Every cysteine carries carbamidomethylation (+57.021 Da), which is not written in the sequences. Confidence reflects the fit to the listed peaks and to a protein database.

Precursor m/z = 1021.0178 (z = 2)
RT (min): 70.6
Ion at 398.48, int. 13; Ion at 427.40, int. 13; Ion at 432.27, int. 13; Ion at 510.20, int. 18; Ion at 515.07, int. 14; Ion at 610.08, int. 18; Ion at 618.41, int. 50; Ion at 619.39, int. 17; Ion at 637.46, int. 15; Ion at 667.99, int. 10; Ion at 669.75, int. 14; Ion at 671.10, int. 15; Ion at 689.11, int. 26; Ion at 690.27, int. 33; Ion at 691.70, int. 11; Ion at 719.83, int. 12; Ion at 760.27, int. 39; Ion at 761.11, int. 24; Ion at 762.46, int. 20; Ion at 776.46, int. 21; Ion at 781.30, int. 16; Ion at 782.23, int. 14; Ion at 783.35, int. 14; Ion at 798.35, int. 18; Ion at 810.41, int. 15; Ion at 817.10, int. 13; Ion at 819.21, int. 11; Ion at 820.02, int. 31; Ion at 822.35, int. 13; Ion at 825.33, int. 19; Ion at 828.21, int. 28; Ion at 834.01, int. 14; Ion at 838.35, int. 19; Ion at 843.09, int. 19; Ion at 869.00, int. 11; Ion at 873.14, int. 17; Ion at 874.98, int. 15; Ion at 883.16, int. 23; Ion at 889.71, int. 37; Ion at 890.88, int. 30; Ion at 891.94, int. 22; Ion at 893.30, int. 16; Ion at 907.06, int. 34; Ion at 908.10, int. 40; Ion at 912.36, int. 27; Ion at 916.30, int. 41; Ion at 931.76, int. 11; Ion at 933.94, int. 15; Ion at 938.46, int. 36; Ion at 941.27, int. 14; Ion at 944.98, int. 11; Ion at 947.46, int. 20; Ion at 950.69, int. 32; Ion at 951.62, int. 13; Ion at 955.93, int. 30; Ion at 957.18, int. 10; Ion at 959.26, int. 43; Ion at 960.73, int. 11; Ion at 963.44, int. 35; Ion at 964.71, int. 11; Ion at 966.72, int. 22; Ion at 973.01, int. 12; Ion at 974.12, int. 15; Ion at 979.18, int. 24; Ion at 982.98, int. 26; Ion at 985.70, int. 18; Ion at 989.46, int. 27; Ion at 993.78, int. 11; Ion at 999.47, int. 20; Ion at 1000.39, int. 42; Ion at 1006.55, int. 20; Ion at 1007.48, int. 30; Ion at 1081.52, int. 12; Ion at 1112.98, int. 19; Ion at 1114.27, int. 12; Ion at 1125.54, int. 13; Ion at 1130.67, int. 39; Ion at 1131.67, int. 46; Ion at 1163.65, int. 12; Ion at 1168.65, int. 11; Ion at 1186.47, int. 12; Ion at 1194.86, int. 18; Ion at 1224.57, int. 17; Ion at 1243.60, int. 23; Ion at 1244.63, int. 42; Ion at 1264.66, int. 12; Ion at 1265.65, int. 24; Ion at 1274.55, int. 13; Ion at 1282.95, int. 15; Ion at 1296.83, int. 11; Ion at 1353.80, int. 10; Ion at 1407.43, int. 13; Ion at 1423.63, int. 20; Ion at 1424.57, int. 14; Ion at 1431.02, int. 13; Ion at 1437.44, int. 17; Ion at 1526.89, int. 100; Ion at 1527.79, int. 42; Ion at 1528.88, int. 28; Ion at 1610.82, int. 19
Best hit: EAGEQPWLIGSIAAGEGAER, confident
PTMs: none
Mass error: +14.6 ppm
Share of listed intensity explained: 25%
Bonds covered: 9 of 19
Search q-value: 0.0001
Measured neutral mass: 2040.021 Da
Peak annotations:
432.27	y(4)
618.41	y(6)
619.39	y(6)+i
760.27	y(8)
761.11	y(8)+i
781.30	b(7)-NH3
798.35	b(7)
828.21	y(16)^2
960.73	y(10)
1006.55	b(9)-H2O
1007.48	b(9)-NH3
1081.52	b(10)
1130.67	y(12)
1168.65	b(11)
1243.60	y(13)
1264.66	b(12)-NH3
1423.63	b(14)
1424.57	b(14)+i
1526.89	y(15)
1527.79	y(15)+i

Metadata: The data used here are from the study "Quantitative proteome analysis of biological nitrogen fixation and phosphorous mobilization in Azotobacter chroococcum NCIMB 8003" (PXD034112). Sample conditions: organism: Azotobacter chroococcum; strain: NCIMB 8003; material: cells. The peptides result from digestion with trypsin. Acquisition: CID on Orbitrap Fusion. Fragment m/z values are accurate only to about 0.5.